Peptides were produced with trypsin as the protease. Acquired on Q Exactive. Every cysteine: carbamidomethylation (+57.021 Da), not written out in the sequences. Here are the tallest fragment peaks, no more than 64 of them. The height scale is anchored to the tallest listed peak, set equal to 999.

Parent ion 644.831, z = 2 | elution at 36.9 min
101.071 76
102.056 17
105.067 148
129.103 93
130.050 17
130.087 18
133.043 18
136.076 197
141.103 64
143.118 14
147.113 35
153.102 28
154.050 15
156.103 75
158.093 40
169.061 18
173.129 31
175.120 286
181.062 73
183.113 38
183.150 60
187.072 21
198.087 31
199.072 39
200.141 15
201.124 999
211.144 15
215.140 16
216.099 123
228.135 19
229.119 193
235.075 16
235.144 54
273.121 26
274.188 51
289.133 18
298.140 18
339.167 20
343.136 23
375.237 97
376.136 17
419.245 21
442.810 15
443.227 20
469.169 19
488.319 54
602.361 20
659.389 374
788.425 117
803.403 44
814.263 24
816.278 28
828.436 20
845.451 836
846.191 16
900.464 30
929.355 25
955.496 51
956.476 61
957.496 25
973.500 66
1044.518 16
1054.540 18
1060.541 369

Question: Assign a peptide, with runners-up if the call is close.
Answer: DISQGEGNLTVR [very strong, 99%]

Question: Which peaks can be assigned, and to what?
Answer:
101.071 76 imm(Q)
102.056 17 imm(E)
105.067 148 unassigned
129.103 93 unassigned
130.050 17 unassigned
130.087 18 unassigned
133.043 18 unassigned
136.076 197 unassigned
141.103 64 unassigned
143.118 14 unassigned
147.113 35 unassigned
153.102 28 unassigned
154.050 15 unassigned
156.103 75 unassigned
158.093 40 y1-NH3
169.061 18 internal-GE-H2O
173.129 31 unassigned
175.120 286 y1
181.062 73 unassigned
183.113 38 unassigned
183.150 60 unassigned
187.072 21 internal-GE
198.087 31 internal-SQ-H2O
199.072 39 unassigned
200.141 15 internal-NL-CO
201.124 999 a2
211.144 15 unassigned
215.140 16 internal-LT
216.099 123 internal-SQ
228.135 19 internal-NL
229.119 193 b2
235.075 16 unassigned
235.144 54 unassigned
273.121 26 internal-SQG
274.188 51 y2
289.133 18 unassigned
298.140 18 b3-H2O
339.167 20 unassigned
343.136 23 unassigned
375.237 97 y3
376.136 17 unassigned
419.245 21 unassigned
442.810 15 unassigned
443.227 20 unassigned
469.169 19 unassigned
488.319 54 y4
602.361 20 y5
659.389 374 y6
788.425 117 y7
803.403 44 unassigned
814.263 24 unassigned
816.278 28 unassigned
828.436 20 y8-NH3
845.451 836 y8
846.191 16 unassigned
900.464 30 unassigned
929.355 25 unassigned
955.496 51 y9-H2O
956.476 61 y9-NH3
957.496 25 unassigned
973.500 66 y9
1044.518 16 unassigned
1054.540 18 unassigned
1060.541 369 y10